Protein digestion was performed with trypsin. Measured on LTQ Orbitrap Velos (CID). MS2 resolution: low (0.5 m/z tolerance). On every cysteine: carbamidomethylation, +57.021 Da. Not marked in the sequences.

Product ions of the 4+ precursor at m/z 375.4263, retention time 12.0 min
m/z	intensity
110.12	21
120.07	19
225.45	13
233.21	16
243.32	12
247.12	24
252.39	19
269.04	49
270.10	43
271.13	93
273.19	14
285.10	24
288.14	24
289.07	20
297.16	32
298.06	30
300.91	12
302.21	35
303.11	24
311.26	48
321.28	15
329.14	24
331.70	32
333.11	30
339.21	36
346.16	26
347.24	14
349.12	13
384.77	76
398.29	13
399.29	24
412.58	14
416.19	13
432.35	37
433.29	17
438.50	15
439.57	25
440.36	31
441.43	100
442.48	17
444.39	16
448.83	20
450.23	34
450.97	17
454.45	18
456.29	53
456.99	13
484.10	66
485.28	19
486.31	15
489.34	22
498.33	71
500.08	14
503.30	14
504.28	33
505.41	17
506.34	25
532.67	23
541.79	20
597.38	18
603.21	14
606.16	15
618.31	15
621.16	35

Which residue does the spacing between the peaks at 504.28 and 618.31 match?
Difference 114.03, in line with asparagine (N) (residue mass 114.04).

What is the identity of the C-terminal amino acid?
The residue is lysine (K).

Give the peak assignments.
b7 2+	441.43
b6 2+	384.77
b8 2+	498.33
b4	484.10
b5 2+	311.26
y8 3+	339.21
b5	621.16
y4	504.28
y2	288.14
b9 2+	541.79
b4 iso1	485.28
imm(F)	120.07
b10 2+	606.16
y5	618.31
b5-H2O	603.21

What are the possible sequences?
HCADHFLNSEHK[Label:2H(4)]
Match confidence: very high, 99%